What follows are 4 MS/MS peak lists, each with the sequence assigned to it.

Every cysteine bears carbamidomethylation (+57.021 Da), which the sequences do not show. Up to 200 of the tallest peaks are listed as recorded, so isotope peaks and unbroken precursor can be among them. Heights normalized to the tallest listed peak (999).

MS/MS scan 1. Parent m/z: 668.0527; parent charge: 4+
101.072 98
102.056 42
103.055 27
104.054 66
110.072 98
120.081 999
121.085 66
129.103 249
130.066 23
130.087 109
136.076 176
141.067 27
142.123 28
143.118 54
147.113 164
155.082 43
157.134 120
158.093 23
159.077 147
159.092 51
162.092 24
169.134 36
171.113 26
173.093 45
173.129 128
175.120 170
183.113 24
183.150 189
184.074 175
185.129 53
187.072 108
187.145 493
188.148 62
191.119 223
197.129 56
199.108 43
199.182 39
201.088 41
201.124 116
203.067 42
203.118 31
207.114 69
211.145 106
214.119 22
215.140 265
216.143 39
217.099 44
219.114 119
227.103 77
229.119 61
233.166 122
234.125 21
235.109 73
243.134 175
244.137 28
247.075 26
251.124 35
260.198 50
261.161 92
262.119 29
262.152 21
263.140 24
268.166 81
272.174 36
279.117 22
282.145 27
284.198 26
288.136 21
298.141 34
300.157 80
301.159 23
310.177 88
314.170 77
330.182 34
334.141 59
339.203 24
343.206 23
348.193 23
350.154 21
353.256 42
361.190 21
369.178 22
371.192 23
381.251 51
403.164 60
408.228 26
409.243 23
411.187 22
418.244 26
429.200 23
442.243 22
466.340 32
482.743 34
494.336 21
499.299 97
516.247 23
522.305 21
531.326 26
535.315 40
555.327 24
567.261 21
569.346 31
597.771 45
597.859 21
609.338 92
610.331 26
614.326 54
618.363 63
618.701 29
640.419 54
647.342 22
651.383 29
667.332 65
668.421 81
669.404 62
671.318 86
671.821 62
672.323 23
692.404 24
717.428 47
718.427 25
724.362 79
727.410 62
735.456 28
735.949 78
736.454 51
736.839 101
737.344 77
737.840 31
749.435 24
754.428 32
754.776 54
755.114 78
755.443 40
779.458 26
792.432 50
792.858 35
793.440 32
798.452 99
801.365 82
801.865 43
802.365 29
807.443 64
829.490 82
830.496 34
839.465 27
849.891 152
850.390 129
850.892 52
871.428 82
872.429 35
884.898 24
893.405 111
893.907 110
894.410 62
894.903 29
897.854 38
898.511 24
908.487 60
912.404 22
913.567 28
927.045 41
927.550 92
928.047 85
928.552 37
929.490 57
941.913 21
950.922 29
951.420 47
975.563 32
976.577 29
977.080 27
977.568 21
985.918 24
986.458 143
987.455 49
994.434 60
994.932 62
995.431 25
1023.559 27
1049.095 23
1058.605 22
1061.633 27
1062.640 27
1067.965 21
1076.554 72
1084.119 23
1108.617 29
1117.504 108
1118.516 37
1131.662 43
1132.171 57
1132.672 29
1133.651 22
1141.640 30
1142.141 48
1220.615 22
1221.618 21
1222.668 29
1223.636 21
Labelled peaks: 175.120 y1 +R | 535.315 y4 +GFR | 482.743 y7^2 +YHE | 671.318 y10^2 +FTE | 736.839 y11^2 +M | 801.365 y12^2 +E | 849.891 y13^2 +P | 893.405 y14^2 +S | 950.922 y15^2 +D | 994.434 y16^2 +S | 1067.965 y17^2 +F | 187.072 b2 +DA | 334.141 b3 +F | 158.093 y1-NH3 | 792.858 y12-NH3^2 | 884.898 y14-NH3^2 | 941.913 y15-H2O^2 | 985.918 y16-NH3^2 | 403.164 b4-H2O | 516.247 b5-H2O | 159.077 a2 | 330.182 internal FSL-H2O | 348.193 internal FSL | 102.056 immonium E | 104.054 immonium M | 110.072 immonium H | 120.081 immonium F | 136.076 immonium Y | 121.085 immonium F 13C | 671.821 y10^2 13C | 672.323 y10^2 13C2 | 737.344 y11^2 13C | 737.840 y11^2 13C2 | 801.865 y12^2 13C | 802.365 y12^2 13C2 | 850.390 y13^2 13C | 850.892 y13^2 13C2 | 893.907 y14^2 13C | 894.410 y14^2 13C2 | 951.420 y15^2 13C | 994.932 y16^2 13C | 995.431 y16^2 13C2
Putative peptide: DAFSLFSDSPEMFTEYHEGFRR via the M+1 peak
Chance of being right: 99%

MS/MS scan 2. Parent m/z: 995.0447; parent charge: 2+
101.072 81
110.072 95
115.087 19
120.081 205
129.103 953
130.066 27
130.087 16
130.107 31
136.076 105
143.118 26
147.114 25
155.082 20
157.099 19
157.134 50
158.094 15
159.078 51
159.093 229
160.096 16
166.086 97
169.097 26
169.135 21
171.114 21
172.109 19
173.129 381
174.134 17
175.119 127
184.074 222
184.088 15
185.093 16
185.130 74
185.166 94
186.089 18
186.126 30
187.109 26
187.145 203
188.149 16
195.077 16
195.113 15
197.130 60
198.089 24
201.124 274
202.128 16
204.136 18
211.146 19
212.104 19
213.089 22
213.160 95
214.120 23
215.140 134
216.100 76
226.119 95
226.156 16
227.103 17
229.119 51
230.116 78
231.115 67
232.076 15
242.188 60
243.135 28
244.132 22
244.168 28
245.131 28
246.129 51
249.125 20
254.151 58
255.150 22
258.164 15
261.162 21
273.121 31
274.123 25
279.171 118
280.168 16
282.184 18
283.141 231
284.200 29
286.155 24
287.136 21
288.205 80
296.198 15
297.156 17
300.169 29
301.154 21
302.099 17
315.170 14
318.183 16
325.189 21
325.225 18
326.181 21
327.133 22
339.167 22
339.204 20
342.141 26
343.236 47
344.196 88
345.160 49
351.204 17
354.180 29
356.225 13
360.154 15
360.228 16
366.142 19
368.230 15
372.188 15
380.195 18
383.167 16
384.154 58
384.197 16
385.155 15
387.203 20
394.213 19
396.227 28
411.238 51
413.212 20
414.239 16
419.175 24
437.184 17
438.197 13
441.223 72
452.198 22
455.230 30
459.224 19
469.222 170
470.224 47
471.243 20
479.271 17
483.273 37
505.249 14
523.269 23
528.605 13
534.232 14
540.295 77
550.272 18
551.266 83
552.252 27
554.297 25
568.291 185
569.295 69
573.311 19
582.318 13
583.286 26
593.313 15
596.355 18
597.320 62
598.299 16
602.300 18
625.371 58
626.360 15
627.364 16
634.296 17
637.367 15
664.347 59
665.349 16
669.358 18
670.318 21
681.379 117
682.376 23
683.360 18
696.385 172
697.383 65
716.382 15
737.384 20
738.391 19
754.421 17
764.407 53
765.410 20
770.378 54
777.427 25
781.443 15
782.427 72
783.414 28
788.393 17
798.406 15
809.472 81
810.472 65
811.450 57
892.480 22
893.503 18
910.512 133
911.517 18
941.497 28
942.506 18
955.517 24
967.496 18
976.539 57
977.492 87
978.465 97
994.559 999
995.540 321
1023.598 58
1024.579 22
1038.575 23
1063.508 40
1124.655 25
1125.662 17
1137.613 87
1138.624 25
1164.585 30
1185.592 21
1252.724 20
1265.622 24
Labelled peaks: 166.086 y1 +F | 279.171 y2 +L | 737.384 y8 | 215.140 b2 +TL | 343.236 b3 +K | 625.371 b6 +PGQ | 811.450 b7 +W | 910.512 b8 +V | 1023.598 b9 +L | 1124.655 b10 +T | 1252.724 b11 +Q | 261.162 y2-H2O | 197.130 b2-H2O | 325.225 b3-H2O | 893.503 b8-NH3 | 187.145 a2 | 101.072 immonium Q | 120.081 immonium F | 159.093 immonium W | 160.096 immonium W 13C | 188.149 a2 13C | 738.391 y8 13C | 911.517 b8 13C | 1125.662 b10 13C
Putative peptide: TLKPGQWVLTQGTGGVSLF
Chance of being right: 95%

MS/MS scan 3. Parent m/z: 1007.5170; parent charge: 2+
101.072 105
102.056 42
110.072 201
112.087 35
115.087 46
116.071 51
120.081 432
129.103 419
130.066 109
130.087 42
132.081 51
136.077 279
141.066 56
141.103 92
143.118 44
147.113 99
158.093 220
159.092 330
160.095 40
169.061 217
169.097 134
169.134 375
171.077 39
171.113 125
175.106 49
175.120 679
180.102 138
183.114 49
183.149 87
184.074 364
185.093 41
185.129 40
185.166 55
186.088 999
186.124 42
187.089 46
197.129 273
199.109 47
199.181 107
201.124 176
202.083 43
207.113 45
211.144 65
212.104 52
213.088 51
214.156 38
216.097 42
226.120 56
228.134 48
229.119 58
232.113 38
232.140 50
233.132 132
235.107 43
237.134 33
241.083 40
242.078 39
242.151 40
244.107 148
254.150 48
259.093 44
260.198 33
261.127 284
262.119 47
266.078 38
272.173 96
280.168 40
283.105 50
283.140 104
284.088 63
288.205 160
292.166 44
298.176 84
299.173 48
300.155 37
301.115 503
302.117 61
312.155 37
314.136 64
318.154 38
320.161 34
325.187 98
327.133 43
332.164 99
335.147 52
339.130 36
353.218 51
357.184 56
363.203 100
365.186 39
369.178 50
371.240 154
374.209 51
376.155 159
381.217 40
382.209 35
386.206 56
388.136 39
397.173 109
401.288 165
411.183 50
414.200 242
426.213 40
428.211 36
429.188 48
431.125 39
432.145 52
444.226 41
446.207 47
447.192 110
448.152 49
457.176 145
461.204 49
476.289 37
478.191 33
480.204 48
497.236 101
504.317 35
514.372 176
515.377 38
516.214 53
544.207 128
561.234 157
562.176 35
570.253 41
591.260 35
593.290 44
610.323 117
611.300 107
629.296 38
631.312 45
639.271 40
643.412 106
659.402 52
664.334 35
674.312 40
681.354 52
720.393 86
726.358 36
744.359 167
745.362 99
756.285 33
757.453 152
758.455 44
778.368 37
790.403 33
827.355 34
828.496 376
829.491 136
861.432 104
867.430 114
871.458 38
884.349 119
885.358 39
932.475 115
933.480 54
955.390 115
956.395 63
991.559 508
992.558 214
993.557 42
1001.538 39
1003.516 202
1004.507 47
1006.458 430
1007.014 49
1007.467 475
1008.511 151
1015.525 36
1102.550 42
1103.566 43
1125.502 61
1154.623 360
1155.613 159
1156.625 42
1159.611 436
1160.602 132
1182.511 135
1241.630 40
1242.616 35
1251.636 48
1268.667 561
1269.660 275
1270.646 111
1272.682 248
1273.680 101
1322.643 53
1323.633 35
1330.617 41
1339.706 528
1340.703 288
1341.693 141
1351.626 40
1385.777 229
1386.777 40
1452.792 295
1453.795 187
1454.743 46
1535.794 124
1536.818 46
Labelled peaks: 175.120 y1 +R | 288.205 y2 +L | 401.288 y3 +L | 514.372 y4 +L | 643.412 y5 +E | 757.453 y6 +N | 828.496 y7 +A | 991.559 y8 +Y | 1154.623 y9 +Y | 1268.667 y10 +N | 1339.706 y11 +A | 1452.792 y12 +L | 186.088 b2 +NA | 301.115 b3 +D | 414.200 b4 +L | 561.234 b5 +M(ox) | 1251.636 y10-NH3 | 169.061 b2-NH3 | 283.105 b3-H2O | 284.088 b3-NH3 | 397.173 b4-NH3 | 497.236 b5-CH4SO | 544.207 b5-NH3 | 610.323 b6-CH4SO | 681.354 b7-CH4SO | 158.093 a2 | 386.206 a4 | 1007.014 prec^2 | 185.129 internal LA | 201.124 internal DL-CO | 207.113 internal YA-CO | 229.119 internal DL | 233.132 internal LM(ox)-CO | 235.107 internal YA | 261.127 internal LM(ox) | 299.173 internal LAN | 300.155 internal ADL | 327.133 internal YY | 332.164 internal M(ox)LA | 374.209 internal LM(ox)L | 376.155 internal DLM(ox) | 446.207 internal M(ox)LAN | 447.192 internal ADLM(ox) | 478.191 internal YANE | 102.056 immonium E | 112.087 immonium R-NH3 | 136.077 immonium Y | 187.089 b2 13C | 302.117 b3 13C | 515.377 y4 13C | 758.455 y6 13C | 992.558 y8 13C | 993.557 y8 13C2 | 1269.660 y10 13C | 1340.703 y11 13C | 1453.795 y12 13C
Putative peptide: NADLM(ox)LANYYANELLLR via the M+1 peak
Chance of being right: 99%

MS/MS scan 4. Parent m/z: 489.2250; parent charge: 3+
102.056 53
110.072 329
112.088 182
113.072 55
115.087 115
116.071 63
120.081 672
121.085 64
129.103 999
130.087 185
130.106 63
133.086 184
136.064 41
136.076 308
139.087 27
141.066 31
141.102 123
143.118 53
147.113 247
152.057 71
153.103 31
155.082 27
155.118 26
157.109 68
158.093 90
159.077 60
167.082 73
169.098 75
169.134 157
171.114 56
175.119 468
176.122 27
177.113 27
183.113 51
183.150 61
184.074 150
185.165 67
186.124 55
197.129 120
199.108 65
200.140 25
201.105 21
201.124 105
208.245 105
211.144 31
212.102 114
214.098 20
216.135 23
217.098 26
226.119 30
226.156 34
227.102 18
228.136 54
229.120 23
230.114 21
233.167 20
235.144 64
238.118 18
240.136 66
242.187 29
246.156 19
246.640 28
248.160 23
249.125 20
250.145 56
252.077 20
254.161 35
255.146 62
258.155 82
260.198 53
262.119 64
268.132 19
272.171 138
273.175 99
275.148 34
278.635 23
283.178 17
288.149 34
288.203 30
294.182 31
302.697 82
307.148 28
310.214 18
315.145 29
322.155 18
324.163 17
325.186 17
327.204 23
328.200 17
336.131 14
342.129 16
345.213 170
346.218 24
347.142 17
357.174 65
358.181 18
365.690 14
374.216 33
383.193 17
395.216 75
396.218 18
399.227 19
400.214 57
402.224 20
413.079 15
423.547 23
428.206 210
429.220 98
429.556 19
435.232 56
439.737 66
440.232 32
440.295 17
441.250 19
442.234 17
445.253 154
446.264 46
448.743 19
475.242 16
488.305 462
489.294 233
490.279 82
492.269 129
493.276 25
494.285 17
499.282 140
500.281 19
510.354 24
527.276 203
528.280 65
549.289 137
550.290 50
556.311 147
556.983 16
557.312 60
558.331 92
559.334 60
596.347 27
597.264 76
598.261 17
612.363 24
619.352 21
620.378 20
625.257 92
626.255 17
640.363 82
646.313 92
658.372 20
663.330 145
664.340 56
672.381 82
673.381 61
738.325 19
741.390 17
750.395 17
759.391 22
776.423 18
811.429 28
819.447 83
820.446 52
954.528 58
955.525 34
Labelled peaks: 175.119 y1 +R | 322.155 y2 +M(ox) | 230.114 y3^2 +H | 278.635 y4^2 +P | 307.148 y5^2 +G | 288.149 b2 +RM | 625.257 b5 +S(ph)AV | 157.109 y1-H2O | 158.093 y1-NH3 | 258.155 y2-CH4SO | 395.216 y3-CH4SO | 492.269 y4-CH4SO | 246.640 y4-CH4SO^2 | 549.289 y5-CH4SO | 275.148 y5-CH4SO^2 | 663.330 y6-CH4SO | 136.064 b2-NH3^2 | 357.174 b3-H3PO4 | 428.206 b4-H3PO4 | 527.276 b5-H3PO4 | 640.363 b6-H3PO4 | 811.429 b8-H3PO4 | 110.072 immonium H | 112.088 immonium R-NH3 | 176.122 y1 13C | 358.181 b3-H3PO4 13C | 396.218 y3-CH4SO 13C | 493.276 y4-CH4SO 13C | 528.280 b5-H3PO4 13C | 550.290 y5-CH4SO 13C | 626.255 b5 13C
Putative peptide: RMS(ph)AVLNGPHM(ox)R via the M+1 peak
Chance of being right: 98%

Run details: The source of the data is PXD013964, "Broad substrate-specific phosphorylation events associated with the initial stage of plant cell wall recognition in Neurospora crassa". The material is from Neurospora crassa. Digestion was done with trypsin. What were the spectra measured on? Q Exactive.